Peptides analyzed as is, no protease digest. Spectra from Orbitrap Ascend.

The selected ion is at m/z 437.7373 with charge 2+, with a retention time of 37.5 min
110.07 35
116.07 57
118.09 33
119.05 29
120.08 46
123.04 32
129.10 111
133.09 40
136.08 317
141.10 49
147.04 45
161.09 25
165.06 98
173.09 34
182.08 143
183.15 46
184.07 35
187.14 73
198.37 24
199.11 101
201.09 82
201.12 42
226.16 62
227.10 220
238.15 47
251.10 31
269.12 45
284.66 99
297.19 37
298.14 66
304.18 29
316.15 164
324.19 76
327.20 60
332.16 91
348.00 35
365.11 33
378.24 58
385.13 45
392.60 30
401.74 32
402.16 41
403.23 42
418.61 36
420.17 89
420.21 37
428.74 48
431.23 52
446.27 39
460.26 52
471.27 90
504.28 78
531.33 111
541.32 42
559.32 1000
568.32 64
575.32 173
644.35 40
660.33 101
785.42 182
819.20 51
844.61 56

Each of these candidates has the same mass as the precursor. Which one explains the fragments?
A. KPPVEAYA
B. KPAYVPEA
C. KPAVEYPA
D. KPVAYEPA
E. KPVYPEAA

Select B (KPAYVPEA). A count of matched b and y ions gives 2 for A, 6 for B, 3 for C, 4 for D and 3 for E.

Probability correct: 0.98
Matched peaks: y3 at 316.15, b2 at 226.16, b3 at 297.19, b4 at 460.26, b5 at 559.32, b7 at 785.42, y2-H2O at 201.09, y3-H2O at 298.14, b5-H2O at 541.32, a5 at 531.33, internal-PAY at 332.16, internal-PAYV at 431.23, imm(Y) at 136.08